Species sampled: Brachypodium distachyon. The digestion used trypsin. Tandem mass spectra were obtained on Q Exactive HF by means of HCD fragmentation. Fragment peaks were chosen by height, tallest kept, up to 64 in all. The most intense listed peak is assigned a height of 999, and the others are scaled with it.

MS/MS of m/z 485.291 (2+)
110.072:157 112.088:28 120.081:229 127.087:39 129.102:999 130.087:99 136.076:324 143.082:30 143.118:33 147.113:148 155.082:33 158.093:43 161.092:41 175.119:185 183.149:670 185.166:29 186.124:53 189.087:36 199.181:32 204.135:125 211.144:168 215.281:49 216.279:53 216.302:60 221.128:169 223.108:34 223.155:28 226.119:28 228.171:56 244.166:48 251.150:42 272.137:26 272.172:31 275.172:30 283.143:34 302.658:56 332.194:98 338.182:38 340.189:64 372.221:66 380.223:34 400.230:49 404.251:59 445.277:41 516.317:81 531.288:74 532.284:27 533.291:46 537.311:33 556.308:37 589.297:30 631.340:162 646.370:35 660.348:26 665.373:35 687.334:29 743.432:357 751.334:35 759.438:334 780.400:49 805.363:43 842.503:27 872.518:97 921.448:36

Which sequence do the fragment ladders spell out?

Charge 2+ and m/z 485.291 put the neutral mass of the precursor at 968.567 Da.

y fragments, read from the C-terminus, starting with one water and one proton (19.018):
y1 147.113: +128.095 = K
y2 204.135: +57.022 = G
y3 275.172: +71.037 = A
y4 332.194: +57.022 = G
y5 445.277: +113.083 = L/I
y6 516.317: +71.040 = A
y7 631.340: +115.023 = D
y8 759.438: +128.098 = K
y9 872.518: +113.080 = L/I
Remainder from the last y ion to MH+: 97.06 = P

The matching sequence is PIKDALGAGK, which has a calculated mass of 968.565 Da. The masses do not tell L from I, so that choice is not read from the ladders.

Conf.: 99%
Explained peaks: 129.102 = y1-H2O, 183.149 = a2, 759.438 = y8, 211.144 = b2, 631.340 = y7, 147.113 = y1, 204.135 = y2, 130.087 = y1-NH3, 332.194 = y4, 872.518 = y9, 516.317 = y6, 186.124 = y2-H2O, 445.277 = y5, 380.223 = y8²⁺, 275.172 = y3